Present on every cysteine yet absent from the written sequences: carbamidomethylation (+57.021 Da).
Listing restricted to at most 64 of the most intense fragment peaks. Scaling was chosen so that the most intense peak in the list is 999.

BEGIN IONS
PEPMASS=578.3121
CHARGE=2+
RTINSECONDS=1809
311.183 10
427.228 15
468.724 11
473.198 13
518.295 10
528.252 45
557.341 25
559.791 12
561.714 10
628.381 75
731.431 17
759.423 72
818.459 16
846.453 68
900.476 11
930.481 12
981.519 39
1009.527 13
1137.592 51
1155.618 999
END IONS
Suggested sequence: RTSVLAMSYK (confidence 99%)
Modified residues: none | Formula: C50H86N14O15S | Calculated mass: 1154.6118 Da | Precursor error: -1.8 ppm | Matched intensity: 91% | Backbone bonds with an ion: 5 of 9 | Taxon: Flavobacterium johnsoniae | Precursor neutral mass: 1154.610 Da | Residues whose order the peaks leave open: R1-L5
Annotation: 427.23 -> b4-NH3, 528.25 -> y4, 557.34 -> b5, 628.38 -> b6, 731.43 -> a7, 759.42 -> b7, 818.46 -> a8, 846.45 -> b8, 981.52 -> y9-H2O, 1009.53 -> b9, 1155.62 -> p

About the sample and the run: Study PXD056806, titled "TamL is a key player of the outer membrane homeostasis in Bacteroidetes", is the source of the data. The sample was obtained from Flavobacterium johnsoniae. Sample details: medium: CYE medium. enzyme=trypsin. Analysis was carried out on timsTOF Pro.